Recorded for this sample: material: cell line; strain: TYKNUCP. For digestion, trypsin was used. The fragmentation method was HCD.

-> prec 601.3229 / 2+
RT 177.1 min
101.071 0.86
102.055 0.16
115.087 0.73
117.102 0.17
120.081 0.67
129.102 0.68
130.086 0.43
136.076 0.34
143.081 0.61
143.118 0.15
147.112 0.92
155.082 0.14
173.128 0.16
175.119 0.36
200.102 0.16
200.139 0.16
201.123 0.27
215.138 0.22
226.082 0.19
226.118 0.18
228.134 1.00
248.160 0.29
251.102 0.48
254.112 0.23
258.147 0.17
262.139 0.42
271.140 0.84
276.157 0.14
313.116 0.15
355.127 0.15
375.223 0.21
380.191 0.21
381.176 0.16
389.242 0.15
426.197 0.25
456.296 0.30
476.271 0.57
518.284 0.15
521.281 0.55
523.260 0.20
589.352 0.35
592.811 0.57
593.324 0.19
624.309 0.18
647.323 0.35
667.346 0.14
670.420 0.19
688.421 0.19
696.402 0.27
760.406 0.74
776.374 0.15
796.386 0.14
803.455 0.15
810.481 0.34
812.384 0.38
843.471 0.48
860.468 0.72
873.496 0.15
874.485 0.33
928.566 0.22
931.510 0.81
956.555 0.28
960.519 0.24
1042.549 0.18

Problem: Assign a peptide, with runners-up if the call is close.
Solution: [+43.0058]-VQAGDVITIDK, very high, 99%

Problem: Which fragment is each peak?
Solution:
  147.112 y1
  262.139 y2
  375.223 y3
  476.271 y4
  589.352 y5
  688.421 y6
  803.455 y7
  860.468 y8
  931.510 y9
  143.081 b1
  271.140 b2
  129.102 y1-H2O
  130.086 y1-NH3
  521.281 y10-H2O++
  254.112 b2-NH3
  115.087 a1
  592.811 precursor-NH3++
  101.071 imm(Q)
Another precursor seems to contribute: QNSIIEELEK/2 at m/z 601.81, with y2 276.157, y4 518.284, y5 647.323, y6 760.406, y7 873.496, y8 960.519